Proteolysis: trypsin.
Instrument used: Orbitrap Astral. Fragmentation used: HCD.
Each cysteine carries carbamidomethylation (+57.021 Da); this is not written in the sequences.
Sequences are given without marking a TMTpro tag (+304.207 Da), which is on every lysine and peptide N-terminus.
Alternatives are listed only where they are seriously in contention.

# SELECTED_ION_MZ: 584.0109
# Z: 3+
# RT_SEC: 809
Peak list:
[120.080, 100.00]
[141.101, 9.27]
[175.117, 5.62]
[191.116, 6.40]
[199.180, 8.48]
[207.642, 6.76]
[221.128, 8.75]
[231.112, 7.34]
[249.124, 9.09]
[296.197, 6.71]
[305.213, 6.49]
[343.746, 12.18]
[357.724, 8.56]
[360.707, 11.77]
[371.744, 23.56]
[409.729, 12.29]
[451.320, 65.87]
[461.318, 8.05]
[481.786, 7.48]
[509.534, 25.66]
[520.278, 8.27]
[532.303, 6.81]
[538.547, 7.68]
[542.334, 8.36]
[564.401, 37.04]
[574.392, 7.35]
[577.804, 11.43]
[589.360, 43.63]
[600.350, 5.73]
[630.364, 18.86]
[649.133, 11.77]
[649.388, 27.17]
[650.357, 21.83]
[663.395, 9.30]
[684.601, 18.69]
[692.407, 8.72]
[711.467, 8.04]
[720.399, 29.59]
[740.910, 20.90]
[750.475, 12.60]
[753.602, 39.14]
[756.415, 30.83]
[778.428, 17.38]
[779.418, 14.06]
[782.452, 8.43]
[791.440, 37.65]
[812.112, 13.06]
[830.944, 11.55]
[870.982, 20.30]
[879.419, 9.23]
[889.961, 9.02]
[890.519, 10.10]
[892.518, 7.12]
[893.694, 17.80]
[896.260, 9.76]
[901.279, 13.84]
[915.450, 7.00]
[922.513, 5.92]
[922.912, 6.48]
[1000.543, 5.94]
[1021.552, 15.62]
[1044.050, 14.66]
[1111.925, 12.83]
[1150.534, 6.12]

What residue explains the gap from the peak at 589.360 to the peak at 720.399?
Here the gap is 131.039, a match for methionine (M) with its residue mass of 131.040.

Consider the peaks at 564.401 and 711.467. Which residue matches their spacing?
The gap is 147.066, which matches phenylalanine (F), residue mass 147.068.

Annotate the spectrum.
120.08 [Imm-F], 305.21 [cleaved tag], 451.32 [y1], 564.40 [y2], 589.36 [b4], 692.41 [a5], 711.47 [y3], 720.40 [b5], 791.44 [b6], 1021.55 [b8-H2O]

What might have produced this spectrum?
IGGGMAFTFLK
Assignment confidence: 99%
Runners-up: none

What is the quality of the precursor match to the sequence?
The calculated m/z is 584.0121, so the error is -2.0 ppm.

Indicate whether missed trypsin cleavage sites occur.
No site was missed.